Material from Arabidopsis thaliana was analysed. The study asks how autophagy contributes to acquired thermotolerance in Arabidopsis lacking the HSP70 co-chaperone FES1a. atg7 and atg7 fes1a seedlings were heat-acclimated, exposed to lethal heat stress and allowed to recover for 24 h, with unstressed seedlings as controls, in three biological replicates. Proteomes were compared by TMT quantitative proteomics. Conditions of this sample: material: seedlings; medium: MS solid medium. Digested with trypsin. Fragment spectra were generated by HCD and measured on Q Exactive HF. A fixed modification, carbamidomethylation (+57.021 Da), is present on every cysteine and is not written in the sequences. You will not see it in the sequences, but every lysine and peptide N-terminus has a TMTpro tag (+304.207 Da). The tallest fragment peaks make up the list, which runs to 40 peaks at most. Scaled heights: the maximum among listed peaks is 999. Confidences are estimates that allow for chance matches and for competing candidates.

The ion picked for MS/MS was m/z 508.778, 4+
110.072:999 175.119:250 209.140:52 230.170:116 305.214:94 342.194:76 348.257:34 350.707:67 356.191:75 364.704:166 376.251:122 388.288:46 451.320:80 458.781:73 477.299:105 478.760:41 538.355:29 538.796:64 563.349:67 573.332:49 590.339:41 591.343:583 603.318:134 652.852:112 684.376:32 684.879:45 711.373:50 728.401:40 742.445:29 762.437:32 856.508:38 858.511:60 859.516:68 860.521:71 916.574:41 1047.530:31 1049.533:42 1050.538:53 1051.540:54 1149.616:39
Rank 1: ATNHVECPPKDR
Certainty: high
Chemical formula: C74[13C]14H144N22[15N]4O26S | Explained intensity: 74% | Bonds covered: 8 of 11 | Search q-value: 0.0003 | Observed mass: 2031.083 Da | Order taken from the database: P8-D11
Labelled peaks: 175.119: y1, 458.781: y5 2+, 538.796: y6 2+, 603.318: y7 2+, 652.852: y8 2+, 376.251: b1, 477.299: b2, 591.343: b3, 728.401: b4, 364.704: b4 2+, 478.760: b6 2+, 573.332: b3-H2O, 711.373: b4-NH3, 356.191: b4-NH3 2+, 348.257: a1, 563.349: a3, 742.445: int(PPKD), 110.072: immonium H, 305.214: cleaved tag